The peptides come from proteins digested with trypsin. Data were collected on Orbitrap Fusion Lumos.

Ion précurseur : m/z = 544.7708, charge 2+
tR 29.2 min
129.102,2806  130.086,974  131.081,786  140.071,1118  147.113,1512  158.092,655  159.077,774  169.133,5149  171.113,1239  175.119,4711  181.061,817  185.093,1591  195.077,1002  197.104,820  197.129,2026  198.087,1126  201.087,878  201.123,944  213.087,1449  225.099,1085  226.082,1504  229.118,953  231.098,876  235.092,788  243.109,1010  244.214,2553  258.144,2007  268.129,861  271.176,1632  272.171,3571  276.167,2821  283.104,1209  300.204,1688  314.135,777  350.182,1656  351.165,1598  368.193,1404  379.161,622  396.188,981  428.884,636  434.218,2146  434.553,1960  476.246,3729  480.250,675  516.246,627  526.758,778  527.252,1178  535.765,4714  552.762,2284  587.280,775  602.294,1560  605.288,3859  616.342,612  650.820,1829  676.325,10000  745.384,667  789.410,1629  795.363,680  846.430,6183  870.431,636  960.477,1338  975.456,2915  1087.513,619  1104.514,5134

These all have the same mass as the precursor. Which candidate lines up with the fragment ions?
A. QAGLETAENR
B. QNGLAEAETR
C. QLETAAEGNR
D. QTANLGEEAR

QNGLAEAETR, labeled B. For the b and y ions, the match counts are 2 for A, 9 for B, 2 for C and 2 for D.

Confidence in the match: firm
Assignments: [(676.325, "y6"), (846.430, "y8"), (535.765, "parent-18^2"), (175.119, "y1"), (605.288, "y5"), (476.246, "y4"), (276.167, "y2"), (789.410, "y7"), (226.082, "b2-17"), (213.087, "int. ET-18"), (960.477, "y9"), (171.113, "int. GL"), (283.104, "b3-17"), (225.099, "b2-18"), (243.109, "b2"), (396.188, "b4-17"), (201.087, "int. AE"), (231.098, "int. ET"), (587.280, "y5-18"), (795.363, "b8-18"), (158.092, "y1-17")]